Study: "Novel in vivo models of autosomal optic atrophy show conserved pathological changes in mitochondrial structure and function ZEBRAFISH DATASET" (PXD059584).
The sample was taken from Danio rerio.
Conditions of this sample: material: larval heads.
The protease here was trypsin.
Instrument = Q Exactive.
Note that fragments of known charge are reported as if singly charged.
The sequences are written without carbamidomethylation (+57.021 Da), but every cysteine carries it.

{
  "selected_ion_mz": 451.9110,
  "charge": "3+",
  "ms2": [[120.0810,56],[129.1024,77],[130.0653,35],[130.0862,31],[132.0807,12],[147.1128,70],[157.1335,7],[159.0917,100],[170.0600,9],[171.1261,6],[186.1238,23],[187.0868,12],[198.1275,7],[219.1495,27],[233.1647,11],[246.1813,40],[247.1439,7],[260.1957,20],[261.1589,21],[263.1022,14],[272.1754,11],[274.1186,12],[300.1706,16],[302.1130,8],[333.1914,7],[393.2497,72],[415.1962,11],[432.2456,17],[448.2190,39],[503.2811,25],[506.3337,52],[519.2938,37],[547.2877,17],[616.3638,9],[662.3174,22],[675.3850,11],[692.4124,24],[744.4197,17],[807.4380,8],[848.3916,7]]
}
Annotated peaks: 120.08 [imm. F], 129.10 [y1-H2O+], 130.09 [y1-NH3+], 147.11 [y1+], 159.09 [imm. W], 186.12 [b2+], 219.15 [internal-FV-CO], 233.16 [internal-LF-CO], 246.18 [y2+], 247.14 [internal-FV], 261.16 [internal-LF], 263.10 [internal-FD], 272.18 [internal-WL-CO], 274.12 [internal-DW-CO], 300.17 [internal-WL], 302.11 [internal-DW], 333.19 [b3+], 393.25 [y3+], 415.20 [internal-DWL], 448.22 [b4+], 506.33 [y4+], 519.29 [a5+], 547.29 [b5+], 662.32 [b6+], 675.39 [y5-NH3+], 692.41 [y5+], 807.44 [y6+], 848.39 [b7+]
Ranking:
* GKFDVDWLFVK: very strong
Modifications: none | Calculated monoisotopic mass: 1352.7129 Da | Mass error: -1.3 ppm | From protein: YTH domain-containing family protein (ythdf1, Q802Z0) | Protein positions: 512-522 | Neutral mass: 1352.711 Da | Stretches of unproven order: G1-K2